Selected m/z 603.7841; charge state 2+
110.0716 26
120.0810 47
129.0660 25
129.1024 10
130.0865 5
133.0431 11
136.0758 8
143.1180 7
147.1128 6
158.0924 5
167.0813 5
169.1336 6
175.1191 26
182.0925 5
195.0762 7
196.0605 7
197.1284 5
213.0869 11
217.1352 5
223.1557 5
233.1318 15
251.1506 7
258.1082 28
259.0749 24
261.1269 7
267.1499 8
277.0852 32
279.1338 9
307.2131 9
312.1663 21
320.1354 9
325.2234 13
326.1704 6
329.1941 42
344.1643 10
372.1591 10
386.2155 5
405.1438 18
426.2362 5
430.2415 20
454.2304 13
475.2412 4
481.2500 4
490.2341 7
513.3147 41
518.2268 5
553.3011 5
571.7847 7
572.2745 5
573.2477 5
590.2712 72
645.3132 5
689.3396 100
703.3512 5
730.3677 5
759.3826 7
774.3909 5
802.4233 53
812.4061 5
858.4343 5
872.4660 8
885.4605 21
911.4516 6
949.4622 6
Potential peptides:
- GAEM[+15.9949]IVC[+57.0215]TPGR (99%)
PTMs: oxidation on M4 and carbamidomethylation on C7
Theoretical neutral mass: 1205.5533 Da
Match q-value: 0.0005
Observed mass: 1205.554 Da
Fragment matches: y6 = 689.3396 | y5 = 590.2712 | y7 = 802.4233 | y3 = 329.1941 | internal-EM[+15.9949] = 277.0852 | b3 = 258.1082 | y1 = 175.1191 | b2 = 129.0660 | internal-EM[+15.9949]-18 = 259.0749 | y8-64 = 885.4605 | y3-17 = 312.1663 | y4 = 430.2415 | b4 = 405.1438 | internal-M[+15.9949]I-28 = 233.1318 | b5-64 = 454.2304 | Imm-C(cam) = 133.0431 | a5 = 490.2341 | internal-M[+15.9949]I = 261.1269 | prec-64^2+ = 571.7847 | y8 = 949.4622 | b6-64 = 553.3011 | y5-17 = 573.2477 | y1-17 = 158.0924 | b5 = 518.2268

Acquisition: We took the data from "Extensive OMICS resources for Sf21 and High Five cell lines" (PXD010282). Species in the dataset: Spodoptera frugiperda and Trichoplusia ni. Cleaved with trypsin. Fragments with a clear isotope pattern were recalculated as singly charged ions.